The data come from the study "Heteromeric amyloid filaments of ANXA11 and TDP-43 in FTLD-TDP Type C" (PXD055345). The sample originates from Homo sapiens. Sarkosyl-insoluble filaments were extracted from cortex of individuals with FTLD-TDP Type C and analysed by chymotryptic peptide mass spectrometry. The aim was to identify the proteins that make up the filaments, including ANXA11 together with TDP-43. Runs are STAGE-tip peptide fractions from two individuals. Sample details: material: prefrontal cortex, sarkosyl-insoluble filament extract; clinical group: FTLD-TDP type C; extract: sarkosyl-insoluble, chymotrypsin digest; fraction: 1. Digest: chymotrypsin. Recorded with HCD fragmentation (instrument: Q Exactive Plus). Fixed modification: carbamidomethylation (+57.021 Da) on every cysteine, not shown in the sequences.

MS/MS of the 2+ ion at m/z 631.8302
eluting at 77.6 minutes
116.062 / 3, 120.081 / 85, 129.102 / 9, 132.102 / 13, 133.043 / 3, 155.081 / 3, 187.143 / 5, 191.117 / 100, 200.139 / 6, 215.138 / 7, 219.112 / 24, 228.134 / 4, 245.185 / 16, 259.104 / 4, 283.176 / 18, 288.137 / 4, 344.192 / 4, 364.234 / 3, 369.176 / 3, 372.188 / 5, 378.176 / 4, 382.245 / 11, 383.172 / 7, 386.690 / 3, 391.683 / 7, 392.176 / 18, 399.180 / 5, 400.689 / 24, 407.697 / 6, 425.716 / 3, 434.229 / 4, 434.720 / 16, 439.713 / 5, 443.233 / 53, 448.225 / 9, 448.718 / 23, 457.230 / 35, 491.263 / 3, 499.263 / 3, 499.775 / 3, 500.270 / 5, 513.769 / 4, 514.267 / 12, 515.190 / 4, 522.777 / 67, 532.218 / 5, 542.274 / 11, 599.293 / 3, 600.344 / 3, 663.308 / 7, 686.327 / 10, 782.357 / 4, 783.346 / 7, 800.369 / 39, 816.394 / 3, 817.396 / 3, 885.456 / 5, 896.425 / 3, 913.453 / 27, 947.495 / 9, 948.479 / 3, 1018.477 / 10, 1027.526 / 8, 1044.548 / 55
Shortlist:
#1 AFPGKVCGSNLL (confident, 99%)
Mods: only the fixed ones
Molecular formula: C56H91N15O16S
Error: -2.4 ppm
Bonds covered: 6 of 11
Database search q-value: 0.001
Protein: Myelin proteolipid protein (PLP1, P60201)
Organism: Homo sapiens
Measured neutral mass: 1261.646 Da
Peaks accounted for: 120.081 (imm F), 132.102 (y1), 133.043 (imm C(cam)), 155.081 (int PG), 191.117 (a2), 200.139 (int NL-CO), 219.112 (b2), 228.134 (int NL), 245.185 (y2), 259.104 (int GSN), 283.176 (int PGK), 372.188 (int GSNL), 382.245 (int PGKV), 400.689 (b8-NH3^2+), 513.769 (y10-H2O^2+), 514.267 (y10-NH3^2+), 522.777 (y10^2+), 542.274 (int PGKVC), 599.293 (int PGKVCG), 600.344 (b6), 663.308 (y6), 800.369 (b8-NH3), 817.396 (b8), 947.495 (y9), 1018.477 (b10), 1027.526 (y10-NH3), 1044.548 (y10)